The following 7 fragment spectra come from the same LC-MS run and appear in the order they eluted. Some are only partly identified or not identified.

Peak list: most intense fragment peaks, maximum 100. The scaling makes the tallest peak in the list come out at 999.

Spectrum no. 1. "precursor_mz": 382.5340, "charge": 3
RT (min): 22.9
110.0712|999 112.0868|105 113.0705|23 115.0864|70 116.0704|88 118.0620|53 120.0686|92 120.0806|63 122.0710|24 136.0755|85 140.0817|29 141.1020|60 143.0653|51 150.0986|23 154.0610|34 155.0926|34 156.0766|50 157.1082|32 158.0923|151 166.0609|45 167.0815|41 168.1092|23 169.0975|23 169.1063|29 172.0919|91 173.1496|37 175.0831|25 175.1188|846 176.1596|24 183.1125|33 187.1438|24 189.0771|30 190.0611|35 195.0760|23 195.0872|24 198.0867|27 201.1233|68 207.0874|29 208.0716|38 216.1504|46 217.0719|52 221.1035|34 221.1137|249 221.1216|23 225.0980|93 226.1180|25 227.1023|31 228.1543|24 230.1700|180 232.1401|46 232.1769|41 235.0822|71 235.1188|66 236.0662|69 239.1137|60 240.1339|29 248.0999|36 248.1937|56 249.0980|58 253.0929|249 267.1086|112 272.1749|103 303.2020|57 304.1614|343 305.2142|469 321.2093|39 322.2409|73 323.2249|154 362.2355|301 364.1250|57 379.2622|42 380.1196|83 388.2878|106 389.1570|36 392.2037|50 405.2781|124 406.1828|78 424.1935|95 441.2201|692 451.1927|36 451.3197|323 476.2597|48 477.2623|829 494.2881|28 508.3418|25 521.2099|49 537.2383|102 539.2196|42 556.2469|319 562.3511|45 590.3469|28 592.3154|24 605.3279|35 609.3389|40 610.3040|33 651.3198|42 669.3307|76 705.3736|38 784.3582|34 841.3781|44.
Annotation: 110.07 (imm. H), 112.09 (imm. R-17), 157.11 (y1-18), 158.09 (y1-17), 175.12 (y1), 221.11 (y3^2+), 225.10 (internal N(deam)H-28), 239.11 (internal HE-28), 249.10 (internal HE-18), 253.09 (internal N(deam)H), 267.11 (internal HE), 304.16 (y2), 305.21 (whole tag), 362.24 (b1), 424.19 (y3-17), 441.22 (y3), 477.26 (b2), 539.22 (y4-17), 556.25 (y4), 562.35 (a3), 590.35 (b3), 651.32 (y5-18), 669.33 (y5), 705.37 (b4), 784.36 (y6)
Peptide: (tmtpro)-GDIN(deam)HER
ID confidence: confident
Could also be: none found
Elemental formula: C41[13C]7H77N13[15N]2O17
Error: +0.4 ppm
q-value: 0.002

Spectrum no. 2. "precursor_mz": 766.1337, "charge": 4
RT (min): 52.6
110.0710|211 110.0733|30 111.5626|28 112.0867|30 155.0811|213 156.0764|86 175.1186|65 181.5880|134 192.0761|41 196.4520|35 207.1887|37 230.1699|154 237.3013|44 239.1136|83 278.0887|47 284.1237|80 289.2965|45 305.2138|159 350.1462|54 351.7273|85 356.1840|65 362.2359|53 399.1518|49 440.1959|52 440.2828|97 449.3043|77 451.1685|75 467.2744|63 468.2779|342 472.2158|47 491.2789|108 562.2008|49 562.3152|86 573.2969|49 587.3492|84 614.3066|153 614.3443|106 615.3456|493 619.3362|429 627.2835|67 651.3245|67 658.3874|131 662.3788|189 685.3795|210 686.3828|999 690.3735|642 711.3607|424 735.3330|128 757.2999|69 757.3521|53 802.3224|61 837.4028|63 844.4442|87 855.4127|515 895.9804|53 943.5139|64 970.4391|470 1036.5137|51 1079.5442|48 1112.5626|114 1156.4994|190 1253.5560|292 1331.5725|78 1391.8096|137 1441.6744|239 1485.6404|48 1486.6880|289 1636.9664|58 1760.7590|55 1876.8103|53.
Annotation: 112.09 (imm. R-17), 175.12 (y1), 305.21 (whole tag), 356.18 (y7^2+), 362.24 (b1), 440.20 (internal PGPMG), 491.28 (b2), 562.32 (b3), 614.31 (y6), 619.34 (b4), 662.38 (a5), 690.37 (b5), 711.36 (y7), 837.40 (y9-18), 844.44 (b7), 855.41 (y9), 943.51 (b8)
Peptide: (tmtpro)-GEAGAPGVK(tmtpro)GESGSP(ox)GENGSPGPMGPR picked at isotope +1
ID confidence: leaning
Could also be: none found

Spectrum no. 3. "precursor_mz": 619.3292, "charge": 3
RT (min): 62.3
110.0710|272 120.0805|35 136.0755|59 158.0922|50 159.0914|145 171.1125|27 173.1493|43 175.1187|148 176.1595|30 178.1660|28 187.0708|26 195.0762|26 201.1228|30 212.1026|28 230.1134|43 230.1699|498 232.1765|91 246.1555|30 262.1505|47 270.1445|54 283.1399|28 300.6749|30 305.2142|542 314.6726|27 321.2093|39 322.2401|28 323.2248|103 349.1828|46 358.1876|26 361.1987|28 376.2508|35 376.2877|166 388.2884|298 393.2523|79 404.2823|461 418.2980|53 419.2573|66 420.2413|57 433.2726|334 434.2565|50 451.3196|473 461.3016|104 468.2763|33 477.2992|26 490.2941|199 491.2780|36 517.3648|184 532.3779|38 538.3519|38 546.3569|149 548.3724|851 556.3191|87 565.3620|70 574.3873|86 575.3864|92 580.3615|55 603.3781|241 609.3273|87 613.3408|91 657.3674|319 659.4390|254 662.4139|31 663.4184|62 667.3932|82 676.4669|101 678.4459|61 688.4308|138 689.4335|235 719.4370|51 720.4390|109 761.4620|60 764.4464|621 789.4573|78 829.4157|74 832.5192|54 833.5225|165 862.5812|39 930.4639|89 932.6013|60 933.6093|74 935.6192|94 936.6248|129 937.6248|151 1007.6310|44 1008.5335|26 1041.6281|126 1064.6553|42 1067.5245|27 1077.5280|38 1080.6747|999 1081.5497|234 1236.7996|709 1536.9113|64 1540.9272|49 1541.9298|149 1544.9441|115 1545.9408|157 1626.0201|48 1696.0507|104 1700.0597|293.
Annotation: 110.07 (imm. H), 158.09 (y1-17), 159.09 (imm. W), 175.12 (y1), 305.21 (whole tag), 419.26 (b1), 490.29 (b2), 556.32 (y5), 575.39 (a3), 603.38 (b3), 657.37 (y6), 761.46 (a4), 789.46 (b4), 829.42 (y8), 930.46 (y9), 1067.52 (y10)
Peptide: (tmtpro)-NALWHTGN(deam)TPGQVR
ID confidence: fairly confident
Could also be: none found
Elemental formula: C75[13C]7H127N23[15N]2O24
Error: -0.2 ppm
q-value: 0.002

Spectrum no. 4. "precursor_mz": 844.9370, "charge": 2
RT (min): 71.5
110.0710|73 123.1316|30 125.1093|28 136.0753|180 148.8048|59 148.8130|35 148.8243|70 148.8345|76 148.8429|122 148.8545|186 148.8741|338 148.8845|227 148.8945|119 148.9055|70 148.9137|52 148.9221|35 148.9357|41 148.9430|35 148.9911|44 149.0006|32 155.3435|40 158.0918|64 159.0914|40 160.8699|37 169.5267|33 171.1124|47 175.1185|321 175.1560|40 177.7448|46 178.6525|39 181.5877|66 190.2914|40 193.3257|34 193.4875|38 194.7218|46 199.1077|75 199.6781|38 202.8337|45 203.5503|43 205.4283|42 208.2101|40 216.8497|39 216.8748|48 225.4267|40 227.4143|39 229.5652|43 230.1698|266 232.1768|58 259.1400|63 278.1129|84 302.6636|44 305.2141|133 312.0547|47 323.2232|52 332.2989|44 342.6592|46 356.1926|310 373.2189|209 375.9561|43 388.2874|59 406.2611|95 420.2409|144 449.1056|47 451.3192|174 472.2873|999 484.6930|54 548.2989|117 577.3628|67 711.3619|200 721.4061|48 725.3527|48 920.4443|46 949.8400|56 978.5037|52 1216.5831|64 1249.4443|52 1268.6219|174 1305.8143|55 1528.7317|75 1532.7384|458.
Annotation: 136.08 (imm. Y), 158.09 (y1-17), 175.12 (y1), 259.14 (y2-17), 305.21 (whole tag), 356.19 (y3-17), 373.22 (y3), 420.24 (b1), 472.29 (y4), 548.30 (b2), 711.36 (b3), 1216.58 (b7), 1268.62 (y10)
Peptide: (tmtpro)-DQYYNIDVPTR picked at isotope +1
ID confidence: confident
Could also be: none found
Elemental formula: C69[13C]7H115N17[15N]2O24
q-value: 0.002

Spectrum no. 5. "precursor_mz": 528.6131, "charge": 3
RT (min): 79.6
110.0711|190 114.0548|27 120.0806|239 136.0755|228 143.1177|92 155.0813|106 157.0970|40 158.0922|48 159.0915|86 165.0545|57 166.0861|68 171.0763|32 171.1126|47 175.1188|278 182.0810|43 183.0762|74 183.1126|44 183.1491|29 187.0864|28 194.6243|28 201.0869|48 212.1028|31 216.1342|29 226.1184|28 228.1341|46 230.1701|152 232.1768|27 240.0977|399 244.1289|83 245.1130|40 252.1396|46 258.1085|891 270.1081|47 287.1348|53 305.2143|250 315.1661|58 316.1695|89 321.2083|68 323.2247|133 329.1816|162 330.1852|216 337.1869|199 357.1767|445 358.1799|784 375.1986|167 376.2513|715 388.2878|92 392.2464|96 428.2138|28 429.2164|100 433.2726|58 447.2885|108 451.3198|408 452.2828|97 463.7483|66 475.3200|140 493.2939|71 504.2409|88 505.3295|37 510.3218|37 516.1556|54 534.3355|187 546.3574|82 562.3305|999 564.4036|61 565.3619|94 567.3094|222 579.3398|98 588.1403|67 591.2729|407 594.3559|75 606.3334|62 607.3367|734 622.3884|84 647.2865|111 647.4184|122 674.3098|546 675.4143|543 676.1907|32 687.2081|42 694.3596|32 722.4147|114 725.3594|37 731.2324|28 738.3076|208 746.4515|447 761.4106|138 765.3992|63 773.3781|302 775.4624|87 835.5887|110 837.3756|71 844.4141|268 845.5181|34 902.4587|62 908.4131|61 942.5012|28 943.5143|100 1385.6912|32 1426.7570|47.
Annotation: 158.09 (y1-17), 159.09 (imm. W), 175.12 (y1), 287.13 (y2-17), 305.21 (whole tag), 375.20 (y3), 376.25 (b1), 504.24 (y4), 534.34 (a2), 562.33 (b2), 591.27 (y5), 647.42 (a3), 674.31 (y6-64), 675.41 (b3), 738.31 (y6), 746.45 (b4), 773.38 (y7-64), 837.38 (y7), 844.41 (y8-64), 845.52 (b5), 908.41 (y8)
Peptide: (tmtpro)-AWIAVM(ox)SEAER picked at isotope +1
ID confidence: confident
Could also be: none found
Elemental formula: C63[13C]7H112N16[15N]2O21S
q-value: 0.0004

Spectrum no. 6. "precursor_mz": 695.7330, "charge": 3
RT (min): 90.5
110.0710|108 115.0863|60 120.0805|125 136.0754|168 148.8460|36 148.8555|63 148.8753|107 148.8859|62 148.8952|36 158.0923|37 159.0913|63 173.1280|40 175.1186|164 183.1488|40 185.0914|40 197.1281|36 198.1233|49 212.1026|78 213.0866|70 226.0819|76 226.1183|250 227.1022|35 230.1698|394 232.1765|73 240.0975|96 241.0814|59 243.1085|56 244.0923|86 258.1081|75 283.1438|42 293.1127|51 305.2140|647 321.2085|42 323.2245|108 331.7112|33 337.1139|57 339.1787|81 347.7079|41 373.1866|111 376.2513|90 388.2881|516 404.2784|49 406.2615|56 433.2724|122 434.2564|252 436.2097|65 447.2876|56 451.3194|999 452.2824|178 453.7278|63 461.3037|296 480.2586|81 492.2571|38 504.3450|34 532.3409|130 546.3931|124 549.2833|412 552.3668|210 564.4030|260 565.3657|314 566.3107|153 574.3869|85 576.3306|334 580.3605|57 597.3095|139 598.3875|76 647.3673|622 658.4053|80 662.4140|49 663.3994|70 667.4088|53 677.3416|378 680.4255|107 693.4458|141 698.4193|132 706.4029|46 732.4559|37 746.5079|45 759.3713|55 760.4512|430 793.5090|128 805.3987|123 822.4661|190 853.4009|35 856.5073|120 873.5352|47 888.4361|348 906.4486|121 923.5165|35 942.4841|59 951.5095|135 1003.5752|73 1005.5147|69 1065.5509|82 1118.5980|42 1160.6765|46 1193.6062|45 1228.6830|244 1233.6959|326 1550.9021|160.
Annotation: 120.08 (imm. F), 305.21 (whole tag), 331.71 (y3-18^2+), 451.32 (y1), 452.28 (b1), 552.37 (y2), 565.37 (b2), 662.41 (y3-18), 663.40 (y3-17), 680.43 (y3), 793.51 (y4), 822.47 (b4), 923.52 (a5), 951.51 (b5), 1065.55 (b6), 1193.61 (b7)
Peptide: (tmtpro)-FLEQQ(deam)NQVLQTK(tmtpro)
ID confidence: leaning
Could also be: (tmtpro)-FLEQQN(deam)QVLQTK(tmtpro) (doubtful)

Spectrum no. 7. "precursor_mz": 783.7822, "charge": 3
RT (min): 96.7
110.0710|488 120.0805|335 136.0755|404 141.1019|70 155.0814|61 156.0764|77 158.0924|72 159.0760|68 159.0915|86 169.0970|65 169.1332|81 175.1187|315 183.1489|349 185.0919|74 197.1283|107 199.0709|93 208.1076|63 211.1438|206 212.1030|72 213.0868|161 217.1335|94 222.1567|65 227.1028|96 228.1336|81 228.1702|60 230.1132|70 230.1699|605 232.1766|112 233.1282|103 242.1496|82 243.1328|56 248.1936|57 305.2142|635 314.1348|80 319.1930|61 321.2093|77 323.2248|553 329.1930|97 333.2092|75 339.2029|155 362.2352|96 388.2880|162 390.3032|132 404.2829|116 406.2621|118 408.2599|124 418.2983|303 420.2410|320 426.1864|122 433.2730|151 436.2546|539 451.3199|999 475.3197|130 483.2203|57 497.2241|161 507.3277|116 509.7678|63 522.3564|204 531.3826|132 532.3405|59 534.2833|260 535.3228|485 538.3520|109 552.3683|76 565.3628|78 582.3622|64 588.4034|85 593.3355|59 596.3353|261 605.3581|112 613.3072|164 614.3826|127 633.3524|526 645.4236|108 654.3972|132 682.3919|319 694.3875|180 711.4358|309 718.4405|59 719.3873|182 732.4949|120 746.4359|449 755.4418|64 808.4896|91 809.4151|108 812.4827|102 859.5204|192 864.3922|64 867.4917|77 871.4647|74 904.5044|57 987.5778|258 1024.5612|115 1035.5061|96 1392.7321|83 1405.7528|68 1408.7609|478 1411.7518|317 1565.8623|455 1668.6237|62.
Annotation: 136.08 (imm. Y), 305.21 (whole tag), 314.13 (internal PDT), 339.20 (internal LQP), 420.24 (b1), 436.25 (internal PLQP), 451.32 (y1), 534.28 (b2), 605.36 (a3), 614.38 (y2), 633.35 (b3), 711.44 (y3), 718.44 (a4), 746.44 (b4), 812.48 (y4), 859.52 (b5), 987.58 (b6), 1024.56 (y6)
Peptide: (tmtpro)-N(deam)NVILQPLQPDTPYK(tmtpro)
ID confidence: confident
Could also be: none found
Elemental formula: C95[13C]14H175N21[15N]4O31
Error: +0.5 ppm
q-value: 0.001

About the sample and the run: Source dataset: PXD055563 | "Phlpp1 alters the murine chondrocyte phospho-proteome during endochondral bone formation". Sample: Mus musculus. Sample details: material: chondrocytes; extract: total protein (unenriched); fraction: 06. Proteolysis: trypsin. Instrument of acquisition: Orbitrap Fusion Lumos.